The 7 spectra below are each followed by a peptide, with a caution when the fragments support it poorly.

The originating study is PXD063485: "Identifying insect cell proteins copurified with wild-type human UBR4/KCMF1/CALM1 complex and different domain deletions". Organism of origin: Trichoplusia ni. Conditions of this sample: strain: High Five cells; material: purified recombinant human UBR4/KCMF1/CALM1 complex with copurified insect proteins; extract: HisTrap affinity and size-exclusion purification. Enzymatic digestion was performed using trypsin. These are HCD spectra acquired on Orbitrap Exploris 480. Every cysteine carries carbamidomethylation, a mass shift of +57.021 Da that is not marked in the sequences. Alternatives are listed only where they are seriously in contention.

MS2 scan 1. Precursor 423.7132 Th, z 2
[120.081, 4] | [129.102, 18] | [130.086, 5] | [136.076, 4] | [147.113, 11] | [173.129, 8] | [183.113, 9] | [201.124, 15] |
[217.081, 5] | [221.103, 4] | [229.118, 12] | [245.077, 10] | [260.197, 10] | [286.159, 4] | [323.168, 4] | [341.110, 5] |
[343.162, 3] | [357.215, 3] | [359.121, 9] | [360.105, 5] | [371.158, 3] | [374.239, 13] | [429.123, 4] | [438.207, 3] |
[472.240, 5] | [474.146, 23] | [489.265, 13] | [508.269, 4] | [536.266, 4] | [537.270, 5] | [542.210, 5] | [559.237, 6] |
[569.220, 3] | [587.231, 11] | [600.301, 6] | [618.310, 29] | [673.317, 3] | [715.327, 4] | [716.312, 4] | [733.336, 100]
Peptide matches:
  IDEDNLK, probability 98%
Formula: C35H59N9O15 | Calculated mass: 845.4131 Da | Intensity explained: 83% | Bonds covered: 6 of 6
Marked peaks: 147.11 is y1; 260.20 is y2; 374.24 is y3; 489.27 is y4; 618.31 is y5; 733.34 is y6; 229.12 is b2; 587.23 is b5; 129.10 is y1-H2O; 130.09 is y1-NH3; 357.22 is y3-NH3; 472.24 is y4-NH3; 600.30 is y5-H2O; 715.33 is y6-H2O; 716.31 is y6-NH3; 569.22 is b5-H2O; 201.12 is a2; 559.24 is a5; 217.08 is int. DE-CO; 245.08 is int. DE; 341.11 is int. EDN-H2O; 343.16 is int. DNL; 359.12 is int. EDN; 360.11 is int. DED; 474.15 is int. DEDN

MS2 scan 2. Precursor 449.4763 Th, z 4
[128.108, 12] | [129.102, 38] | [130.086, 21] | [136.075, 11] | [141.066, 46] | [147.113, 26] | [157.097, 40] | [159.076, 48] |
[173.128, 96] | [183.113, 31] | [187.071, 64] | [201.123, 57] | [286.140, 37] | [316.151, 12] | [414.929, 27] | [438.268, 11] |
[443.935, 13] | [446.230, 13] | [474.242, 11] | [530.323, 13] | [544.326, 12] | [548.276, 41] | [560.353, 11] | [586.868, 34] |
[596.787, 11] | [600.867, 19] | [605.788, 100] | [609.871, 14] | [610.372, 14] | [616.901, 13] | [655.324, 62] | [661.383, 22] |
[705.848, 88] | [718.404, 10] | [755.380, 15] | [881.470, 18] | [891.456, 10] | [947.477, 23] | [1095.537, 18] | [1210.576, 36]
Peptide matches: unidentified

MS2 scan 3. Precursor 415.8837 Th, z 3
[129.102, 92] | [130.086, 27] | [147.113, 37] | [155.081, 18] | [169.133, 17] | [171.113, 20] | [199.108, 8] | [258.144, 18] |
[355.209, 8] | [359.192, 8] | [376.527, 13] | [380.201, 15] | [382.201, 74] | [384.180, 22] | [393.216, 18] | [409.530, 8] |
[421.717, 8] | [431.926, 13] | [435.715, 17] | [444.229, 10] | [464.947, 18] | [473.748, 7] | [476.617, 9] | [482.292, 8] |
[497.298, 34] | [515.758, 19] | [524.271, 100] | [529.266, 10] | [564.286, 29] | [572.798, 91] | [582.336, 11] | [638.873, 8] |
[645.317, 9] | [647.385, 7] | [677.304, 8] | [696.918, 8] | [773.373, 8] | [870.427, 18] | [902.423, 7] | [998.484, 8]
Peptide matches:
  TPTRINCQQK, probability 95%
Formula: C50H88N18O17S | Calculated mass: 1244.6296 Da | Intensity explained: 63% | Bonds covered: 5 of 9
Marked peaks: 147.11 is y1; 677.30 is y5; 473.75 is y7++; 524.27 is y8++; 572.80 is y9++; 382.20 is y9+++; 199.11 is b2; 129.10 is y1-H2O; 130.09 is y1-NH3; 258.14 is y2-NH3; 515.76 is y8-NH3++; 564.29 is y9-NH3++; 171.11 is a2; 355.21 is int. PTR; 582.34 is int. PTRIN

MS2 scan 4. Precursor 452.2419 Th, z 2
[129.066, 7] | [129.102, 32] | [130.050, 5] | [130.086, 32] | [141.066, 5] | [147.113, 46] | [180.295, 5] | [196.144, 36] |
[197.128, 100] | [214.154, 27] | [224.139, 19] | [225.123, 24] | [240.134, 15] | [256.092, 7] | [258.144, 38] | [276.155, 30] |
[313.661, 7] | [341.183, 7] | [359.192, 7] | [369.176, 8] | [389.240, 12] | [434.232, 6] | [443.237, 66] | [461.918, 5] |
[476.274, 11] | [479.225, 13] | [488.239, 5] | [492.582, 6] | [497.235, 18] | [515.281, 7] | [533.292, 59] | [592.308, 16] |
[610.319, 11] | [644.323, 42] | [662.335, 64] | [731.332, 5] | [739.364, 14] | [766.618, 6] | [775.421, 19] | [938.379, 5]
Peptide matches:
  QLEGSLEK, probability 99%
Formula: C38H66N10O15 | Calculated mass: 902.4709 Da | Intensity explained: 67% | Bonds covered: 7 of 7
Marked peaks: 147.11 is y1; 276.16 is y2; 389.24 is y3; 476.27 is y4; 533.29 is y5; 662.34 is y6; 775.42 is y7; 129.10 is y1-H2O; 130.09 is y1-NH3; 258.14 is y2-H2O; 515.28 is y5-H2O; 644.32 is y6-H2O; 224.14 is b2-H2O; 225.12 is b2-NH3; 497.24 is b5-H2O; 610.32 is b6-H2O; 739.36 is b7-H2O; 214.15 is a2; 443.24 is precursor-H2O++

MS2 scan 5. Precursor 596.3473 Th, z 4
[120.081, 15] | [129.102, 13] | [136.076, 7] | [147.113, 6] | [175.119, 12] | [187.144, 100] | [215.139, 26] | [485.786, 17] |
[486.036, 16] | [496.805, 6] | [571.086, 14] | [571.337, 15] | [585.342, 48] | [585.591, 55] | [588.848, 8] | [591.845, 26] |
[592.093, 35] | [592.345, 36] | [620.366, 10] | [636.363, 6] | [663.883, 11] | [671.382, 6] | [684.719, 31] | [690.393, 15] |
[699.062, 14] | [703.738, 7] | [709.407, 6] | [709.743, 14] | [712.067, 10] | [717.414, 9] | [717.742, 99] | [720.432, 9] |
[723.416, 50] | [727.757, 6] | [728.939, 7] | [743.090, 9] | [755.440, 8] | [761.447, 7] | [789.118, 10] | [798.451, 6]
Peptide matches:
  TIVERAQQLSIRVTNSAARLR, probability 85%
  anything else, probability 15%
Formula: C100H180N36O31 | Calculated mass: 2381.3615 Da | Intensity explained: 47% | Bonds covered: 7 of 20
Marked peaks: 175.12 is y1; 728.94 is y13++; 690.39 is y18+++; 723.42 is y19+++; 571.09 is y20++++; 215.14 is b2; 798.45 is b7; 699.06 is b19+++; 663.88 is y12-NH3++; 720.43 is y13-NH3++; 187.14 is a2; 591.85 is precursor-H2O++++; 592.09 is precursor-NH3++++; 571.34 is y20++++ iso1; 592.35 is precursor-NH3++++ iso1

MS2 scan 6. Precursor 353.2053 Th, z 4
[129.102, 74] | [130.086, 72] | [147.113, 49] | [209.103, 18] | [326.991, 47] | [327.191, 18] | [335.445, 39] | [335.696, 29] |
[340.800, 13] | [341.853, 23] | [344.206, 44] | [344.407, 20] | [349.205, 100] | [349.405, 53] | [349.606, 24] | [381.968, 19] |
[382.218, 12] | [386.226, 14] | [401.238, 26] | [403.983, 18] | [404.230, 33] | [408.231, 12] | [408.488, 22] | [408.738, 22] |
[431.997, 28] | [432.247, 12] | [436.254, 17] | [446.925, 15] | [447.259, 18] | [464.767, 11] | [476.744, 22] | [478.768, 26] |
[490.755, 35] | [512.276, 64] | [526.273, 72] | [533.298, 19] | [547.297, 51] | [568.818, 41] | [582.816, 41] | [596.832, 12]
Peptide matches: unidentified

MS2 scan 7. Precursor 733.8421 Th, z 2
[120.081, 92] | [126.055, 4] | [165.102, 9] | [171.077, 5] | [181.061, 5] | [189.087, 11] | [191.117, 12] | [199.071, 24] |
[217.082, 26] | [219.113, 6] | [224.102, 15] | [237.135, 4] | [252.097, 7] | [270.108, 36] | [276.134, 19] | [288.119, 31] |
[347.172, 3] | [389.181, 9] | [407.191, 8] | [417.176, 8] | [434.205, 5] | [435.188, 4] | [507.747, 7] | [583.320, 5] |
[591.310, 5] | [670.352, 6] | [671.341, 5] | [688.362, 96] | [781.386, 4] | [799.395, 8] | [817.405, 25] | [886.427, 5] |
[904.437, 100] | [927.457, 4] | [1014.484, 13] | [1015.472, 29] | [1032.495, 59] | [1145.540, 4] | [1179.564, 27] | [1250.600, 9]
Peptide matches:
  SEAFLGPHDHSNR, probability 65%
  anything else, probability 35%
Marked peaks: 1032.50 is y9; 1179.56 is y10; 1250.60 is y11; 217.08 is b2; 288.12 is b3; 435.19 is b4; 1014.48 is y9-H2O; 1015.47 is y9-NH3; 507.75 is y9-H2O++; 199.07 is b2-H2O; 270.11 is b3-H2O; 417.18 is b4-H2O; 189.09 is a2; 407.19 is a4; 191.12 is int. AF-CO; 219.11 is int. AF; 120.08 is imm. F